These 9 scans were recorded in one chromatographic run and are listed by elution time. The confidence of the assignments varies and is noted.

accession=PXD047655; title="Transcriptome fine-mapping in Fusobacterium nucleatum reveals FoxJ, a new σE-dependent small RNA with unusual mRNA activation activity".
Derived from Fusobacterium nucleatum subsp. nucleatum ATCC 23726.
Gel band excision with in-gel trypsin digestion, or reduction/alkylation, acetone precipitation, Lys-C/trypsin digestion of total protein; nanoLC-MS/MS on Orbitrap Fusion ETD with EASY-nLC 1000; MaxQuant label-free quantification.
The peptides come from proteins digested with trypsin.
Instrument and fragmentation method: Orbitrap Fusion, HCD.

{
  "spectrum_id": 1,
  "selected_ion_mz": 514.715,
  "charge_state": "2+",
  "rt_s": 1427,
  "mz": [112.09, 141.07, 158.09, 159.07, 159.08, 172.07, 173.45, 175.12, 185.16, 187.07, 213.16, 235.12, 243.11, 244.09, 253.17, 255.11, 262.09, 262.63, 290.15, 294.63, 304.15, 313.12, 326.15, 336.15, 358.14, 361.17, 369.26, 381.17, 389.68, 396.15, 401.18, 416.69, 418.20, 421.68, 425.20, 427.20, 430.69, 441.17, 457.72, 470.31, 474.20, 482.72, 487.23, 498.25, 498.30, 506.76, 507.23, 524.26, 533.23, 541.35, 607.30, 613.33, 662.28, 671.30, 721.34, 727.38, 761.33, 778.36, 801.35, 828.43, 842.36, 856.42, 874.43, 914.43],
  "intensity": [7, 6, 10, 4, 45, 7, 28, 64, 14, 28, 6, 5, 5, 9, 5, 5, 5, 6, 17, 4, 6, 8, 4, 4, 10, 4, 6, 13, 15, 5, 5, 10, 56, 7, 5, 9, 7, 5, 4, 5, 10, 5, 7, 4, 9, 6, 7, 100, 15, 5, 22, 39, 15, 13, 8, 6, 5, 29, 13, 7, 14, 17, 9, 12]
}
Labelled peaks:
y1+ +R	175.12
y2+ +D	290.15
y3+ +H	427.20
y4+ +P	524.26
y4++	262.63
y5+ +M(+15.99)	671.30
y5++	336.15
y7+ +GN	842.36
y7++	421.68
b2+ +DA	187.07
b3+ +G	244.09
b4+ +N	358.14
y1-NH3+	158.09
y4-NH3+	507.23
y5-CH4SO+	607.30
y5-CH4SO++	304.15
y6-CH4SO+	721.34
y7-CH4SO+	778.36
y7-CH4SO++	389.68
b5-CH4SO+	441.17
a2+	159.08
parent-CH4SO++	482.72
int GN	172.07
int PH	235.12
int AGN	243.11
int NM(+15.99)	262.09
Imm-R-NH3	112.09
Proposed peptides:
1) DAGNM(+15.99)PHDR (0.99)
Modifications: oxidation on M5; Formula: C39H61N15O16S; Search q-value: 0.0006; Protein's organism: Fusobacterium nucleatum

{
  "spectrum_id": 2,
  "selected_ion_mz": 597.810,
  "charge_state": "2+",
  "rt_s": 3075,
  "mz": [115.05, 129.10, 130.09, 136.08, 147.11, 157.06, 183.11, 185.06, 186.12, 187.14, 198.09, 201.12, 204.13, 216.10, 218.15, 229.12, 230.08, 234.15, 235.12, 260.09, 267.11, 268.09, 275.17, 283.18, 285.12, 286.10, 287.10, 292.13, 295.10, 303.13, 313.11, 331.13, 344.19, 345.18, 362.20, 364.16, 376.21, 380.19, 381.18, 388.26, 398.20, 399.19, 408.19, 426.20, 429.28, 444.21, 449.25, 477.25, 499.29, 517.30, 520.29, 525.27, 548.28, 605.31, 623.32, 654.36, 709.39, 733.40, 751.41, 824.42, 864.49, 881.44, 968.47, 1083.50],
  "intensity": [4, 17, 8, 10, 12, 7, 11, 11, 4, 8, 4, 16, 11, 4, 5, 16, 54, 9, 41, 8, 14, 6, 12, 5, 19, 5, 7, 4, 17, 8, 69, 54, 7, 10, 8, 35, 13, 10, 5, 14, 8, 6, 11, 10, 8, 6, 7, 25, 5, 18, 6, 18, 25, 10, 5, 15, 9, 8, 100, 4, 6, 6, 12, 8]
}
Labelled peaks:
y1+ +K	147.11
y2+ +G	204.13
y3+ +A	275.17
y4+ +I	388.26
y5+ +E	517.30
y6+ +H	654.36
y7+ +P	751.41
y7++	376.21
y8+ +I	864.49
b2+ +N(+0.98)N	230.08
b3+ +T	331.13
b4+ +I	444.21
y1-H2O+	129.10
y1-NH3+	130.09
y2-H2O+	186.12
y5-H2O+	499.29
y7-H2O+	733.40
b3-H2O+	313.11
b4-H2O+	426.20
a3+	303.13
int NT-H2O	198.09
int NT	216.10
int PH	235.12
int HE	267.11
int PHE	364.16
int HEI	380.19
int TIPH	449.25
int IPHE	477.25
int PHEIA	548.28
int PHEIAG	605.31
Proposed peptides:
1) N(+0.98)NTIPHEIAGK (0.60)
2) NN(+0.98)TIPHEIAGK (0.40)
Protein's organism: Fusobacterium nucleatum

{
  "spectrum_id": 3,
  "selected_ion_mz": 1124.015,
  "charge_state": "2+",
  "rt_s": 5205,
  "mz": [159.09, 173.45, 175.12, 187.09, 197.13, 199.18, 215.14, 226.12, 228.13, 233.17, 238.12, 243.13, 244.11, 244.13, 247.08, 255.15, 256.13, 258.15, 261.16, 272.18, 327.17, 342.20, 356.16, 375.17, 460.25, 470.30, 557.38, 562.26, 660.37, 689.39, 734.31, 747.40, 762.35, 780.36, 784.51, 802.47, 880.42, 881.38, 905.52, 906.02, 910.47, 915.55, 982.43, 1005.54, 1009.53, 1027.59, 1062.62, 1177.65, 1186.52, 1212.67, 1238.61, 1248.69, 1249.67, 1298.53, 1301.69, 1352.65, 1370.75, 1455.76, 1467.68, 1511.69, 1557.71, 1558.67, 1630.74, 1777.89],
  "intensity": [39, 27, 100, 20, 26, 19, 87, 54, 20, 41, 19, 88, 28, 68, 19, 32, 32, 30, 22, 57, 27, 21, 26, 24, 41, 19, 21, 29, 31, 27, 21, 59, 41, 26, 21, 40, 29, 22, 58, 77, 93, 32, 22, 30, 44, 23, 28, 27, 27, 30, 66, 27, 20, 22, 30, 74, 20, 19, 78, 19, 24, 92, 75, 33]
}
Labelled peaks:
y1+ +R	175.12
y4+ +GLD	460.25
y6+ +SL	660.37
y7+ +S	747.40
y8+ +Y	910.47
y9+ +V	1009.53
y11+ +NN(+0.98)	1238.61
y12+ +N	1352.65
y13+ +D	1467.68
y14+ +Y	1630.74
b2+ +EL	243.13
b6+	780.36
b3-H2O+	356.16
b6-H2O+	762.35
a2+	215.14
int SLG	258.15
int MDK	375.17
Proposed peptides:
1) ELMDKYDNNN(+0.98)VYSSLGLDR (0.90)
2) ELMDKYDNN(+0.98)NVYSSLGLDR (0.05)
Modifications: deamidation on N10; Formula: C95H147N25O36S; Protein's organism: Fusobacterium nucleatum

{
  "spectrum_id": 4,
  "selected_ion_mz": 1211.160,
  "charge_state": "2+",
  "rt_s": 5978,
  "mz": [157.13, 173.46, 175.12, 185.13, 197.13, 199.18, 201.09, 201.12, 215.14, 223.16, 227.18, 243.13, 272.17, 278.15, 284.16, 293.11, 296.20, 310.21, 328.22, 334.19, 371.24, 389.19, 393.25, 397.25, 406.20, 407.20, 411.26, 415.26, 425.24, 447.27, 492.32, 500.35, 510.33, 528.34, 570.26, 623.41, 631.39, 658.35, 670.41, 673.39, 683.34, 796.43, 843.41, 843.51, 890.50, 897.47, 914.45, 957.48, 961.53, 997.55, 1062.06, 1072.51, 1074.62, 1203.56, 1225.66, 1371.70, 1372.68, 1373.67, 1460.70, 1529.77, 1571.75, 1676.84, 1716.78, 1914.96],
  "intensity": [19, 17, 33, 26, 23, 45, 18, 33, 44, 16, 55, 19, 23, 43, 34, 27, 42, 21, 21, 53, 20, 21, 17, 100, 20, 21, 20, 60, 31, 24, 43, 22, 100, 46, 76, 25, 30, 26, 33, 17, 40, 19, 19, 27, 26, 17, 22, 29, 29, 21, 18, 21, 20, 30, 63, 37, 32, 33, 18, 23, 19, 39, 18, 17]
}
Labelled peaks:
y7+	843.51
y12+	1371.70
y14+ +GT	1529.77
y15+ +F	1676.84
y19++	1062.06
b2+ +AI	185.13
b6+	631.39
y2-NH3+	201.12
a2+	157.13
Proposed peptides:
1) AIIPVHIFGTPANMDRINEIAK picked at isotope +1 (0.90)
Modifications: none; Formula: C109H178N30O30S; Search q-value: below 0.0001; Protein's organism: Fusobacterium nucleatum

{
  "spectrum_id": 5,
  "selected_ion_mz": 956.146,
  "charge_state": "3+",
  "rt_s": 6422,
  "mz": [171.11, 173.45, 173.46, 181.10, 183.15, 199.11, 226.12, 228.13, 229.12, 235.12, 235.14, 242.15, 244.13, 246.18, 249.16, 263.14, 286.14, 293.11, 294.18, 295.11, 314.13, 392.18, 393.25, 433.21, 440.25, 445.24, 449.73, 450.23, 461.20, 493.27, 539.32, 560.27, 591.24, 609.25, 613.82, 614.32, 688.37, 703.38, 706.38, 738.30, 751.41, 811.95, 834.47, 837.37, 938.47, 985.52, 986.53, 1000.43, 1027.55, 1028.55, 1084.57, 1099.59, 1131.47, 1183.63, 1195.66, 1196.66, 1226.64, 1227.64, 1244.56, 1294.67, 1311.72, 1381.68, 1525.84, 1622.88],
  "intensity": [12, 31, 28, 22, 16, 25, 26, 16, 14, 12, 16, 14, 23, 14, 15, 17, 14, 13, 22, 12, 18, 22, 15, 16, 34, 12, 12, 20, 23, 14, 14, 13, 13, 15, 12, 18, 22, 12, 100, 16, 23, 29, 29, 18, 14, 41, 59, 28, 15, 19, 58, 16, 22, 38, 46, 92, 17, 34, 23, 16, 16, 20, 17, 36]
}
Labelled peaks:
y2+ +VK	246.18
y3+ +F	393.25
y6+ +PTD	706.38
y7+ +K	834.47
y9+ +SY	1084.57
y10+ +V	1183.63
y13+ +TLQ	1525.84
y14+ +P	1622.88
y14++	811.95
b5+	609.25
b6+ +E	738.30
b7+ +V	837.37
b8+ +Y	1000.43
b9+ +M	1131.47
b10+ +L	1244.56
y6-H2O+	688.37
y11-NH3+	1294.67
b5-H2O+	591.24
int PTD	314.13
int YEV	392.18
int PTLQ	440.25
int PTDF	461.20
int PTLQV	539.32
int PTDFV	560.27
Proposed peptides:
1) DSN(+0.98)KYEVYMLPTLQVSYKPTDFVK (0.95)
Modifications: deamidation on N3; Formula: C132H200N28O41S; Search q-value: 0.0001; Protein's organism: Fusobacterium nucleatum

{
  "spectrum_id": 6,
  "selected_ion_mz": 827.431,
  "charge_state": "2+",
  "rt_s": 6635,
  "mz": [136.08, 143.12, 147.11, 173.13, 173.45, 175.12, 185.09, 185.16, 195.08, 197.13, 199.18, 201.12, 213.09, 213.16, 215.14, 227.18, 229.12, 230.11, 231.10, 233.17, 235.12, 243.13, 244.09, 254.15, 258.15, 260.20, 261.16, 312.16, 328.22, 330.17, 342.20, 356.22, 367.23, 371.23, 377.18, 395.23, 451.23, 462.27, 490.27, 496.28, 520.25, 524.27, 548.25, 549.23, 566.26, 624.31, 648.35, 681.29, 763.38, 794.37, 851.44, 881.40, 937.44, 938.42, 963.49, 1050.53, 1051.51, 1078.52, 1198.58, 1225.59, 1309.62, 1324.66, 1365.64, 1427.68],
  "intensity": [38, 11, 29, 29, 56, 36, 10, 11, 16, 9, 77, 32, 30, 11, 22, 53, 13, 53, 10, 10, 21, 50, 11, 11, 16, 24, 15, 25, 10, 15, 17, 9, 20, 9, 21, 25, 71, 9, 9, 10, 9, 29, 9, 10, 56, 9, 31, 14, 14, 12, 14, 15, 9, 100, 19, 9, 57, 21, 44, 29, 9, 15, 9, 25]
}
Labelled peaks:
y1+ +R	175.12
y3+ +FE	451.23
y4+ +N(+0.98)	566.26
y5+ +D	681.29
y6+ +L	794.37
y7+ +S	881.40
y8+ +G	938.42
y9+ +L	1051.51
y10+ +F	1198.58
y12+ +TQ	1427.68
b2+ +II	227.18
b3+ +T	328.22
y4-H2O+	548.25
y4-NH3+	549.23
a2+	199.18
int LGS	258.15
int LGSL	371.23
int TQF	377.18
int ITQF	490.27
Proposed peptides:
1) IITQFLGSLDN(+0.98)FER (0.99)
Modifications: deamidation on N11; Formula: C75H116N18O24; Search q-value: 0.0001; Protein's organism: Fusobacterium nucleatum

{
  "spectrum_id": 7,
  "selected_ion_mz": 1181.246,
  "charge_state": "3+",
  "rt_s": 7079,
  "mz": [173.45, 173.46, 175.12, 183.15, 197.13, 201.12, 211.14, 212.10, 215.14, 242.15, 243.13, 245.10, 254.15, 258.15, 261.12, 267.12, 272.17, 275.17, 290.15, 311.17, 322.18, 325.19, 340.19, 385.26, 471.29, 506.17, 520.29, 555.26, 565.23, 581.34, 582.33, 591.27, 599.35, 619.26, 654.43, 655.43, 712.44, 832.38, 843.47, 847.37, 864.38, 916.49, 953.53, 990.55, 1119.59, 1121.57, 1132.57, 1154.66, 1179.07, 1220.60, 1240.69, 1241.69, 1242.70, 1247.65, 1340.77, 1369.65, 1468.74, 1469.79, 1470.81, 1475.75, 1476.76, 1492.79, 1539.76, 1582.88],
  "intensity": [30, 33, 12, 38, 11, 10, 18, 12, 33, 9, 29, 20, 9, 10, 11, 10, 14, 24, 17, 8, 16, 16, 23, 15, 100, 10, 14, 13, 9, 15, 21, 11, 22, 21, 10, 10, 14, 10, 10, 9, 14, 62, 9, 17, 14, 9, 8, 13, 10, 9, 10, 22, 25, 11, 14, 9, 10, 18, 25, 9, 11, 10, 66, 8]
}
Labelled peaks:
y20++	1132.57
b2+ +(+57.02)-LA	242.15
y13-NH3+	1468.74
Proposed peptides:
1) (+57.02)-LADIDFVAGATFTSEGFKEALDIAIDDIRNQE (0.35)

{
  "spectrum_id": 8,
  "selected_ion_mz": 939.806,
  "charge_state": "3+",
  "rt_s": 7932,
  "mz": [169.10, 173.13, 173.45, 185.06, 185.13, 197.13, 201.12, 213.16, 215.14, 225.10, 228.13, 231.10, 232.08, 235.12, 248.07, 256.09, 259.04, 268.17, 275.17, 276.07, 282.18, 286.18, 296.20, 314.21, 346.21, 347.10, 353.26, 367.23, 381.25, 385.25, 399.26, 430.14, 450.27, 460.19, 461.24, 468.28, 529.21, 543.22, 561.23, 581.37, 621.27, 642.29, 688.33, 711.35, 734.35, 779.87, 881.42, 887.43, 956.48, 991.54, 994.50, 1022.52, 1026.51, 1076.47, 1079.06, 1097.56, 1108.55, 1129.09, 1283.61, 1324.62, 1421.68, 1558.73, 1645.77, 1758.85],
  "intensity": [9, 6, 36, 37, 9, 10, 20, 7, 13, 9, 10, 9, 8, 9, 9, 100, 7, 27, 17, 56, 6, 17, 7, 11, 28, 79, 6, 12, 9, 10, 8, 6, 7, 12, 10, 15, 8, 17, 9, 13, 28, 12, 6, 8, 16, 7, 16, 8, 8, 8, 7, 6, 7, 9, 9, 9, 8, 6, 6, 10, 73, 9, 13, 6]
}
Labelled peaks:
y3+ +GAK	275.17
y4+ +A	346.21
y5+ +D	461.24
y6+ +C(+57.02)	621.27
y7+ +I	734.35
y8+ +F	881.42
y9+ +L	994.50
y10+ +N	1108.55
y12+ +SE	1324.62
y13+ +P	1421.68
y13++	711.35
y14+ +H	1558.73
y14++	779.87
y15+ +S	1645.77
y16+ +I	1758.85
y19++ +ATI	1022.52
y20++ +L	1079.06
b2+ +DC(+57.02)	276.07
b3+ +A	347.10
b4+ +L	460.19
b5+ +T	561.23
y2-NH3+	201.12
b5-H2O+	543.22
b6-H2O+	642.29
a2+	248.07
int AL	185.13
int LT-H2O	197.13
int VL	213.16
int LT	215.14
int SH	225.10
int NL	228.13
int C(+57.02)A	232.08
int HP	235.12
int ALT-H2O	268.17
int ALT	286.18
int LTV-H2O	296.20
int LTV	314.21
int ALTV	385.25
int LATI	399.26
int PSENLF	688.33
Proposed peptides:
1) DC(+57.02)ALTVLATIISHPSENLFIC(+57.02)DAGAK picked at isotope +1 (0.99)
Modifications: carbamidomethylation on C2 and carbamidomethylation on C21; Formula: C122H198N32O40S2; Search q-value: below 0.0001; Protein's organism: Fusobacterium nucleatum

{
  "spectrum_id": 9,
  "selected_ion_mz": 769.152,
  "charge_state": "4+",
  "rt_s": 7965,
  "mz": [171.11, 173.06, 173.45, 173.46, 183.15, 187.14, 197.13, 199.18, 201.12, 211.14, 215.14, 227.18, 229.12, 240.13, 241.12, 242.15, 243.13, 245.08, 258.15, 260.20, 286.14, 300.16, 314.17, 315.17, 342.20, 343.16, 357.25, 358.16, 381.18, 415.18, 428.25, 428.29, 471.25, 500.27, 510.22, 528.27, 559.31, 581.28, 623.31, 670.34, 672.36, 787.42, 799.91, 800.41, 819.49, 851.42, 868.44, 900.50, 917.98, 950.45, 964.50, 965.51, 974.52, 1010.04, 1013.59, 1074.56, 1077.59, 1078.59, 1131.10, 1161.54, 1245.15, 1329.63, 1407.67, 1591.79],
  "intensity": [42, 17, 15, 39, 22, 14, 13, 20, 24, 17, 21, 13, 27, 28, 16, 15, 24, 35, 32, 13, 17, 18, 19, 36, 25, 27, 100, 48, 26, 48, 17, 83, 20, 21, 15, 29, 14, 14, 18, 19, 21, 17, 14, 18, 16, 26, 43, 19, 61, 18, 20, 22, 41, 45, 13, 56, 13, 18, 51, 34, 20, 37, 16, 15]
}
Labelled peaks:
y2+ +LK	260.20
y3+ +P	357.25
y4+ +A	428.29
y6+ +ED	672.36
y8+ +YD	950.45
y10+ +PN	1161.54
y10++	581.28
y12+ +PA	1329.63
y14++ +RI	799.91
y15++ +H	868.44
y16++ +V	917.98
y17++ +I	974.52
y18++ +A	1010.04
y19++ +E	1074.56
y20++ +L	1131.10
y22++ +DI	1245.15
b2+ +N(+0.98)G	173.06
b3+ +I	286.14
b4+ +G	343.16
y17-H2O++	965.51
a3+	258.15
a4+	315.17
int GI	171.11
int IP-CO	183.15
int IL-CO	199.18
int DI-CO	201.12
int IP	211.14
int IE-CO	215.14
int IL	227.18
int DI	229.12
int IE	243.13
int ED	245.08
int GIE	300.16
int LEA	314.17
int DIL	342.20
int IED	358.16
int GIED	415.18
int IEDI	471.25
y14++ iso1	800.41
Proposed peptides:
1) N(+0.98)GIGIEDILEAIVHRIPAPNYDEDAPLK (0.90)
Modifications: deamidation on N1; Formula: C137H217N35O45; Protein's organism: Fusobacterium nucleatum